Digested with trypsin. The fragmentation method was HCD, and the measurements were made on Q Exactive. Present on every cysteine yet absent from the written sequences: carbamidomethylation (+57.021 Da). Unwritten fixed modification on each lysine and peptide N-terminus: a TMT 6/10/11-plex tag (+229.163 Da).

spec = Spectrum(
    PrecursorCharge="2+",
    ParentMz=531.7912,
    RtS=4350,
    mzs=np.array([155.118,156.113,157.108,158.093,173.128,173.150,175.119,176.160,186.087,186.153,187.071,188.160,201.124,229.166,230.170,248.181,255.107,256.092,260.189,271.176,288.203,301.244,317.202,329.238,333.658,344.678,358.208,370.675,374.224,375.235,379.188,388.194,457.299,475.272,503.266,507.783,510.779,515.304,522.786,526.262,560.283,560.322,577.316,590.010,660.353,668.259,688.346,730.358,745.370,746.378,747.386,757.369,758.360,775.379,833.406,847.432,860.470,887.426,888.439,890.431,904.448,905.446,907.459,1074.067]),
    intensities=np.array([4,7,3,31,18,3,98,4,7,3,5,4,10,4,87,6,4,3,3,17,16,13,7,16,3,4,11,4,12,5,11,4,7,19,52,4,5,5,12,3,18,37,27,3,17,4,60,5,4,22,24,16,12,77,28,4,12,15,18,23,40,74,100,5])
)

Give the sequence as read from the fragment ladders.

Precursor m/z 531.7912 at 2+ works out to 1061.568 Da neutral mass.

y ions: C-terminus first, starting mass water plus a proton (19.018):
y1 175.119: +156.101 = R
y2 288.203: +113.084 = L/I
y3 375.235: +87.032 = S
y? 746.378: +371.143 = an unread stretch
Gap from the last y ion to MH+: 316.20 = S with the terminal +229.16

b fragments, read from the N-terminus, starting with one proton (1.007):
b1 317.202: +316.195 = S with the terminal +229.16
b2 374.224: +57.022 = G
b3 503.266: +129.042 = E
b4 560.283: +57.017 = G
b5 688.346: +128.063 = Q
b6 775.379: +87.033 = S
End of the b ladder to MH+ - H2O: 269.19 = a gap consistent with L/I + R

The sequence assigned to this spectrum is SGEGQSLR, and its computed mass is 1061.567 Da. The ladders do not distinguish L from I.

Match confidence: high, 99%
Fragment ions: 175.119 y1; 288.203 y2; 375.235 y3; 746.378 y7; 317.202 b1; 374.224 b2; 503.266 b3; 560.283 b4; 688.346 b5; 775.379 b6; 157.108 y1-18; 158.093 y1-17; 271.176 y2-17; 358.208 y3-17; 757.369 b6-18; 475.272 a3; 660.353 a5; 747.386 a6; 522.786 precursor-18^2; 173.128 internal SL-28; 186.087 internal GQ; 187.071 internal GE; 201.124 internal SL; 230.170 intact tag